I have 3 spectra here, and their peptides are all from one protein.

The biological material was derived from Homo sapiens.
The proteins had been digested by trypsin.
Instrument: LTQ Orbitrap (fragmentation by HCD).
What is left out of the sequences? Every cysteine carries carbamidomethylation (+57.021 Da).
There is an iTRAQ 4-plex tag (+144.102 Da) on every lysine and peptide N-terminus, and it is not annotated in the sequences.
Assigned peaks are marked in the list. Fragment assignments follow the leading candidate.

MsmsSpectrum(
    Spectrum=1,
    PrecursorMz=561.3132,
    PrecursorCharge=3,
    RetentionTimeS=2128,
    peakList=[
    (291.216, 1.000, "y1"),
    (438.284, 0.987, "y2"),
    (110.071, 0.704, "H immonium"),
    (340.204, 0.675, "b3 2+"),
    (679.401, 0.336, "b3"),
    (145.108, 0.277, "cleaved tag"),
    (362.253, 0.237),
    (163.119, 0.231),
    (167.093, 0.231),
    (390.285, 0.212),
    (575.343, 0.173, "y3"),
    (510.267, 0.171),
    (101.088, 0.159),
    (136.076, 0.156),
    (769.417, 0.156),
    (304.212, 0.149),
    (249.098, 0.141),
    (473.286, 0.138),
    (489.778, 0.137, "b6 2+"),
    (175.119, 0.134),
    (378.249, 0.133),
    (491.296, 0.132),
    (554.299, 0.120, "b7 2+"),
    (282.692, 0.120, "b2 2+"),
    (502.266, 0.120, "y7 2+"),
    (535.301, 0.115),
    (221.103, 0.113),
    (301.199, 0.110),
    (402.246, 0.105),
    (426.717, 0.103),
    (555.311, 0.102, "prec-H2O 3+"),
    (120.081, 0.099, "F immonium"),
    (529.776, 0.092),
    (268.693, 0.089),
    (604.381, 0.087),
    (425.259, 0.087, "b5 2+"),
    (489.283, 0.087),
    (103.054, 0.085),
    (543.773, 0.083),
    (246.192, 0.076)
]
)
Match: FKDLGEEHFK (high, 99%)

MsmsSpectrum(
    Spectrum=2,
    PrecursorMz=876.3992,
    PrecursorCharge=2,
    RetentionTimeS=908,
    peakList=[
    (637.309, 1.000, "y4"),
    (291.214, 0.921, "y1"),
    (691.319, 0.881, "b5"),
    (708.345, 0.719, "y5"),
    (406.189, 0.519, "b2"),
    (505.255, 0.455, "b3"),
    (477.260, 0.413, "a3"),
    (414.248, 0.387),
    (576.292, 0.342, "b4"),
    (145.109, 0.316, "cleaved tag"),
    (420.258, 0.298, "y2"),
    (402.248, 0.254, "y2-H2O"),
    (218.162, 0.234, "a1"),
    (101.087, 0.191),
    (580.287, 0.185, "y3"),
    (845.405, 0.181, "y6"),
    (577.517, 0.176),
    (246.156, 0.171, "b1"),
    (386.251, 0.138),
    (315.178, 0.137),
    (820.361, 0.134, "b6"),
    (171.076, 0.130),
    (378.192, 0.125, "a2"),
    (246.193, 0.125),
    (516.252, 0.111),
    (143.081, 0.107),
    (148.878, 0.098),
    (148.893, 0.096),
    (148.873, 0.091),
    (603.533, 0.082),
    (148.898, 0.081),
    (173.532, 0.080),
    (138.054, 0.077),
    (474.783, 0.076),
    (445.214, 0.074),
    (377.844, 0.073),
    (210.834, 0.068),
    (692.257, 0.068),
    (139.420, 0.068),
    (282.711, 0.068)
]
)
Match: TCVADESHAGCEK (high, 99%)

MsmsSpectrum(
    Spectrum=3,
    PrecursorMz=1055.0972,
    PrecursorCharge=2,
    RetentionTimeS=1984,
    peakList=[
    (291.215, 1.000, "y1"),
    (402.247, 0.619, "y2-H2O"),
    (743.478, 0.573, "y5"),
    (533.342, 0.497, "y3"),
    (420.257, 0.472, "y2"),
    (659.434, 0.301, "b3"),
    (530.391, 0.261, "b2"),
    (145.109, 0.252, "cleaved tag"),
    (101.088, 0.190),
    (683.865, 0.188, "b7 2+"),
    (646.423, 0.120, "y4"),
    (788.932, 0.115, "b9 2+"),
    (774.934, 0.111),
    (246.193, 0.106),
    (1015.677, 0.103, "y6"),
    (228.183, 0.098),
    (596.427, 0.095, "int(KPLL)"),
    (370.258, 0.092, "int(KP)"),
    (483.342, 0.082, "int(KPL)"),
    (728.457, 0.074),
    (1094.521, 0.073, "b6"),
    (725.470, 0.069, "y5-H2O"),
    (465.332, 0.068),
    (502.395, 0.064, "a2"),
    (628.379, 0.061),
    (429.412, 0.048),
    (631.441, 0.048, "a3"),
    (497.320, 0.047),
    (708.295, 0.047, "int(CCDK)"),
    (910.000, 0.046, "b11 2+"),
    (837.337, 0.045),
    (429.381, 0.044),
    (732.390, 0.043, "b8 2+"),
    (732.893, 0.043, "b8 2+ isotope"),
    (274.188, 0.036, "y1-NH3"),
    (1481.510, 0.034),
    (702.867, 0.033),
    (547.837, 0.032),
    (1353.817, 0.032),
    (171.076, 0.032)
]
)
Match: LKECCDKPLLEK (high, 99%)

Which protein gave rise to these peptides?
Albumin (ALB, P02769, Bos taurus).

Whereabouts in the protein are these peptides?
FKDLGEEHFK (35-44), TCVADESHAGCEK (76-88), LKECCDKPLLEK (298-309).

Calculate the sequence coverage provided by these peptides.
Coverage 6% (35/607 residues).